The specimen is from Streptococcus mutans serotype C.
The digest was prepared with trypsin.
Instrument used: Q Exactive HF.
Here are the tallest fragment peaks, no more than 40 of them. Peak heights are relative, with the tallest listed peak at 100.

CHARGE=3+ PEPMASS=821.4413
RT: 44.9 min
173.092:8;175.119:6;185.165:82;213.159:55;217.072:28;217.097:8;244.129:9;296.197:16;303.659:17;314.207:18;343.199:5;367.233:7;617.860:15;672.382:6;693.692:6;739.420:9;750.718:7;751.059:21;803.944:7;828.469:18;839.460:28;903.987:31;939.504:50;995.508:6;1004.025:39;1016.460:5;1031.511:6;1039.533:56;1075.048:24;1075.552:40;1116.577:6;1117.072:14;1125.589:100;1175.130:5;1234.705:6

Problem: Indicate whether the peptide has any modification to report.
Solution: No.

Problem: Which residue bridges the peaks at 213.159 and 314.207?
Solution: Spacing 101.048 -> threonine (T), residue mass 101.048.

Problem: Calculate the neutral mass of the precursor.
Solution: 2461.302 Da, which is the difference m/z − 1.00728 multiplied by 3.

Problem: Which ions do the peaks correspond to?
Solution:
ion	m/z
y1 +R	175.119
y6	672.382
y8 +GV	828.469
y11 +RLH	1234.705
y11^2	617.860
y13^2 +KD	739.420
y14^2 +E	803.944
y15^2 +A	839.460
y16^2 +E	903.987
y17^2 +A	939.504
y18^2 +E	1004.025
y19^2 +A	1039.533
y20^2 +A	1075.048
y21^2 +T	1125.589
y22^2 +V	1175.130
b2 +IV	213.159
b3 +T	314.207
y18-17^2	995.508
y21-18^2	1116.577
y21-17^2	1117.072
b3-18	296.197
b4-18	367.233
a2	185.165
internal-TA	173.092
internal-KD	244.129
internal-VTAA	343.199
y20^2 M+1	1075.552

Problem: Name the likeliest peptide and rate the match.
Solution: IVTAAEAEAEKDRLHGVGIAQQR
Posterior probability: 0.99
Lower-ranked matches: none found

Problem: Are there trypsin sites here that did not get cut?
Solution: 2, on the C-terminal side of K11 and R13.

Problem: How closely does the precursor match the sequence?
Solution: The calculated m/z is 821.4419, so the error is -0.7 ppm.